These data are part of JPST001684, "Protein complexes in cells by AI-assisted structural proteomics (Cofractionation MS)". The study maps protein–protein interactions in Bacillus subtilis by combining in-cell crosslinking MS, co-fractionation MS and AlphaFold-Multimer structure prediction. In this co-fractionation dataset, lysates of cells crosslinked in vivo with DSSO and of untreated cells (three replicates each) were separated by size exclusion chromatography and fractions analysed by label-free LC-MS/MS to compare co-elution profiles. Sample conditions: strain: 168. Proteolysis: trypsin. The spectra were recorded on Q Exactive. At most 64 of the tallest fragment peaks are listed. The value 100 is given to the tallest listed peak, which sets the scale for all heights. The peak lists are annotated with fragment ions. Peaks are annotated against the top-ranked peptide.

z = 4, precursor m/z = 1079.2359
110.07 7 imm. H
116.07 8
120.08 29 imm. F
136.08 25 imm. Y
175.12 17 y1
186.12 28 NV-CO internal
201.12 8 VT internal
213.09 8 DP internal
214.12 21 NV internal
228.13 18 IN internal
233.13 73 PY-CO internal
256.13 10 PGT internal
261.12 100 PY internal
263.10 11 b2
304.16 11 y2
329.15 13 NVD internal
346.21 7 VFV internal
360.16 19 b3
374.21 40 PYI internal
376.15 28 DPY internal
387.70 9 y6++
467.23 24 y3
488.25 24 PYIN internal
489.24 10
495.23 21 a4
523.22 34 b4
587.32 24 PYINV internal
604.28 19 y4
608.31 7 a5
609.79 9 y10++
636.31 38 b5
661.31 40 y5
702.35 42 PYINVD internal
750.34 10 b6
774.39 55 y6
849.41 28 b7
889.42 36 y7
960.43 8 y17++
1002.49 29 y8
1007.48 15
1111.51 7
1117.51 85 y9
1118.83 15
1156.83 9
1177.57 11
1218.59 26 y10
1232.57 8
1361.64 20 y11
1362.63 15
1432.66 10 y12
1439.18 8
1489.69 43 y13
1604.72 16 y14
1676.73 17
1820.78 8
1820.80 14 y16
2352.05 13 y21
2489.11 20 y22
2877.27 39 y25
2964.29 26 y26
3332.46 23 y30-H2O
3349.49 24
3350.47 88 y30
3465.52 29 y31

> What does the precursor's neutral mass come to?
M = (m/z − 1.00728) × 4 = 4312.914 Da.

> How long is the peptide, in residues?
The peptide has 38 residues.

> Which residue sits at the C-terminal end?
R, arginine.

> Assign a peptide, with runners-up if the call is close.
FDPYINVDPGTMSPYQHGEVFVTDDGAE[Methyl]TDLDLGHYER, probability 90%